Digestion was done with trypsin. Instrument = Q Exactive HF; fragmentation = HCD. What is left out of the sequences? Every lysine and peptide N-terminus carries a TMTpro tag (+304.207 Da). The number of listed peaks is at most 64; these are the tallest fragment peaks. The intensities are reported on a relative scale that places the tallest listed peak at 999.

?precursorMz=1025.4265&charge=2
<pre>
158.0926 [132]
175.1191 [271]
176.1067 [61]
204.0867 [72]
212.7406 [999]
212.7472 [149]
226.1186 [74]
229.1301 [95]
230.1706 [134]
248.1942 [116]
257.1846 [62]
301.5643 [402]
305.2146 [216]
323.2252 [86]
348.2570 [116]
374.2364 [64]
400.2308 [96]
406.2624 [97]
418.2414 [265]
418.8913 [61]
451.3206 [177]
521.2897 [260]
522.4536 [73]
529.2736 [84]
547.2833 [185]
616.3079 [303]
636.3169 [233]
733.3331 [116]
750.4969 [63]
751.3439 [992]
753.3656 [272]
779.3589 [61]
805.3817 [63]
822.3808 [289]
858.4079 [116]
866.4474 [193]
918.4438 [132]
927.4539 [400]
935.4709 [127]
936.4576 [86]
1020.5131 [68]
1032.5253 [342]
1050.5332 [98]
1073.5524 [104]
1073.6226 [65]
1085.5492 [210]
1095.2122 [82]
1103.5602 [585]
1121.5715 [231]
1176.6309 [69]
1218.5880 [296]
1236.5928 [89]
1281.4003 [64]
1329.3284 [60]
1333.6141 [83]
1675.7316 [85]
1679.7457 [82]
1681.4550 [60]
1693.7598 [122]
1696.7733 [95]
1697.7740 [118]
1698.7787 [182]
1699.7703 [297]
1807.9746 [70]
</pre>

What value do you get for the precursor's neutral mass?
The neutral mass is 2048.838 Da, from (m/z − 1.00728) × 2.

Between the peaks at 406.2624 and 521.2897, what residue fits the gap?
The step is 115.0273; aspartate (D) has residue mass 115.0269 and matches it.

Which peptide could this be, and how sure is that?
TDDDAPS(ph)LHS(ph)ETAAR
How sure: probable

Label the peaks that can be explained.
175.1191 y(1)+ +R, 418.2414 y(4)+ +TAA, 547.2833 y(5)+ +E, 406.2624 b(1)+ +T, 521.2897 b(2)+ +D, 636.3169 b(3)+ +D, 751.3439 b(4)+ +D, 822.3808 b(5)+ +A, 158.0926 y(1)-NH3+, 229.1301 y(2)-NH3+, 400.2308 y(4)-H2O+, 529.2736 y(5)-H2O+, 616.3079 y(6)-H3PO4+, 753.3656 y(7)-H3PO4+, 866.4474 y(8)-H3PO4+, 733.3331 b(4)-H2O+, 305.2146 cleaved tag

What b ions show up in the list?
b1, b2, b3, b4 and b5.